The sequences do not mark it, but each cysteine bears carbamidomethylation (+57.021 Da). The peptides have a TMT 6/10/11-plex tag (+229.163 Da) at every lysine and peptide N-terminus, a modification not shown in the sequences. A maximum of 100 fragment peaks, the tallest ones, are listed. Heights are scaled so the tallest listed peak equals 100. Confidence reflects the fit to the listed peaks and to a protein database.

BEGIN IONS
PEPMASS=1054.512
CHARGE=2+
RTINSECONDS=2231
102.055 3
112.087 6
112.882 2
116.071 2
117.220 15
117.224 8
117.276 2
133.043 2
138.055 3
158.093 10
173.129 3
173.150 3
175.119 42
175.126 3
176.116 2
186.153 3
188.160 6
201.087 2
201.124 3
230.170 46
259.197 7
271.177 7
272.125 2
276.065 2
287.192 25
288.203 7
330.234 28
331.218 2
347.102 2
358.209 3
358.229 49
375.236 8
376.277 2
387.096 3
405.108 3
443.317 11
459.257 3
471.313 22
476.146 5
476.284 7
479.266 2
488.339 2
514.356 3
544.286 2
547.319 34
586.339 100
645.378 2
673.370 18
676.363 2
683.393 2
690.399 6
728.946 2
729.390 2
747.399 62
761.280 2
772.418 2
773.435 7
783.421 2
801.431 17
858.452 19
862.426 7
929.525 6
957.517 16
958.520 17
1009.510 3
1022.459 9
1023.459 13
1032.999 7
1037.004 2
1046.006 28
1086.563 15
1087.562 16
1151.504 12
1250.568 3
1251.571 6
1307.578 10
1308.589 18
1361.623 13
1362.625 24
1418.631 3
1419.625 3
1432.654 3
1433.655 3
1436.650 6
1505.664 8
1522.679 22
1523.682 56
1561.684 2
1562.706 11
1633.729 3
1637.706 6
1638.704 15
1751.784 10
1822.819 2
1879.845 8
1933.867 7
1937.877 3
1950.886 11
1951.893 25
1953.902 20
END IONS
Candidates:
1. GALDSQGVECDAEATSLR (99%)
Mods: only the fixed ones | Share of listed intensity explained: 70% | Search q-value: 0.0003 | Protein's organism: Rattus norvegicus | Observed mass: 2107.009 Da
Peak labels: 102.06 [imm. E]; 112.09 [imm. R-NH3]; 133.04 [imm. C(cam)]; 158.09 [y1-NH3]; 173.13 [int(SL-CO)]; 175.12 [y1]; 201.09 [int(AE)]; 201.12 [int(SL)]; 230.17 [cleaved tag]; 259.20 [a1]; 271.18 [y2-NH3]; 272.13 [int(AEA)]; 276.07 [int(CD)]; 287.19 [b1]; 288.20 [y2]; 330.23 [a2]; 347.10 [int(CDA)]; 358.21 [y3-NH3]; 358.23 [b2]; 375.24 [y3]; 387.10 [int(ECD-H2O)]; 405.11 [int(ECD)]; 443.32 [a3]; 459.26 [y4-NH3]; 471.31 [b3]; 476.15 [int(ECDA)]; 476.28 [y4]; 547.32 [y5]; 586.34 [b4]; 645.38 [a5]; 673.37 [b5]; 676.36 [y6]; 729.39 [y7-H2O]; 747.40 [y7]; 773.44 [a6]; 783.42 [b6-H2O]; 801.43 [b6]; 858.45 [b7]; 862.43 [y8]; 929.53 [a8]; 957.52 [b8]; 958.52 [b8 13C]; 1022.46 [y9]; 1046.01 [parent-NH3++]; 1086.56 [b9]; 1087.56 [b9 13C]; 1151.50 [y10]; 1250.57 [y11]; 1307.58 [y12]; 1361.62 [b11]; 1418.63 [y13-NH3]; 1419.63 [y13-NH3 13C]; 1432.65 [b12]; 1433.66 [b12 13C]; 1505.66 [y14-NH3]; 1522.68 [y14]; 1637.71 [y15]

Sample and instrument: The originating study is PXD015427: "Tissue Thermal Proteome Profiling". The sample under study is from Rattus norvegicus. Digestion of the proteins employed trypsin. Precursors were fragmented using HCD; instrument: Q Exactive.